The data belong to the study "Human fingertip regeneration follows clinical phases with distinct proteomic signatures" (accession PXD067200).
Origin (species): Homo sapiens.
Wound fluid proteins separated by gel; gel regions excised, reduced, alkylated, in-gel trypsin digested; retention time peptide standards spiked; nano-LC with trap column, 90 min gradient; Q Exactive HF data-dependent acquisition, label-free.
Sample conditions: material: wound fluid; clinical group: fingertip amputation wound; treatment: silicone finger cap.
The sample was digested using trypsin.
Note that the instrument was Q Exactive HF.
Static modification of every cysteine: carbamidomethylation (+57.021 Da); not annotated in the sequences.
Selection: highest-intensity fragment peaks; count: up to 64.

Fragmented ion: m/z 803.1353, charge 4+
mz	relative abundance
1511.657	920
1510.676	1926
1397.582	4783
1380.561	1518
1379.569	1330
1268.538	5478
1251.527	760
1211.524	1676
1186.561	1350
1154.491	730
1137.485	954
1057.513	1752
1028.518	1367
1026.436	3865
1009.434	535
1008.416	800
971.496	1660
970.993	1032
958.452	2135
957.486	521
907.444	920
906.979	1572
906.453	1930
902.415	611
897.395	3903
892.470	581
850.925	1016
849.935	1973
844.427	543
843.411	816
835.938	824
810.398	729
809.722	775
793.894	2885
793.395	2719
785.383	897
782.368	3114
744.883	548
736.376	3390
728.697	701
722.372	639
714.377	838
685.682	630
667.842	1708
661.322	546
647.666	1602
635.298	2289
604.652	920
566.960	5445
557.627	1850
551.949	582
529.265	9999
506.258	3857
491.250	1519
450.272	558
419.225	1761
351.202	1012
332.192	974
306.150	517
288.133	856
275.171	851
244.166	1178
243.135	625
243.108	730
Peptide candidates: unknown
Measured neutral mass: 3208.512 Da